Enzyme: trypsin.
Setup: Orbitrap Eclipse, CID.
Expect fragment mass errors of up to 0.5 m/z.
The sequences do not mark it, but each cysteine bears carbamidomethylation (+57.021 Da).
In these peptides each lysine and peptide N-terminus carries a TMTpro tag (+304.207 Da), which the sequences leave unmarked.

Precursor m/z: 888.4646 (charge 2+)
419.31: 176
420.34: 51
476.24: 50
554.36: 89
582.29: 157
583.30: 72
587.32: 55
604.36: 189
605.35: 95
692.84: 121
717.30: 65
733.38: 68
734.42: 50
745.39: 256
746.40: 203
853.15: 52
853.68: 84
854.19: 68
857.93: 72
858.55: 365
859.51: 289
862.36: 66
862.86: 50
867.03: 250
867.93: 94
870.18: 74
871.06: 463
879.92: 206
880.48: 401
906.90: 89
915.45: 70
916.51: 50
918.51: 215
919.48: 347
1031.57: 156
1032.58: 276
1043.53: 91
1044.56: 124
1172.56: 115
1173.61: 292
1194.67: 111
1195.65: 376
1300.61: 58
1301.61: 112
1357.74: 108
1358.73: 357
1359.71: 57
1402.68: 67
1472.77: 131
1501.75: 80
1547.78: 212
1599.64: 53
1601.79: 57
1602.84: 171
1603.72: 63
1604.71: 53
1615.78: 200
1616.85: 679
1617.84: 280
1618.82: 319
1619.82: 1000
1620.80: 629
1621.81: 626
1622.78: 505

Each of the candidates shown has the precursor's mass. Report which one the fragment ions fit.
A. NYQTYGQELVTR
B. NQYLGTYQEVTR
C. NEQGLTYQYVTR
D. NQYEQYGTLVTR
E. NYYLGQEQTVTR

E = NYYLGQEQTVTR.

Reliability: 99%
Fragment ions: 476.24 y(4) | 604.36 y(5) | 733.38 y(6) | 918.51 y(8) | 1031.57 y(9) | 1194.67 y(10) | 1357.74 y(11) | 419.31 b(1) | 582.29 b(2) | 745.39 b(3) | 858.55 b(4) | 915.45 b(5) | 1043.53 b(6) | 1172.56 b(7) | 1300.61 b(8) | 1601.79 b(11) | 587.32 y(5)-17 | 554.36 a(2) | 717.30 a(3) | 1472.77 a(10) | 420.34 b(1) iso1 | 583.30 b(2) iso1 | 605.35 y(5) iso1 | 916.51 b(5) iso1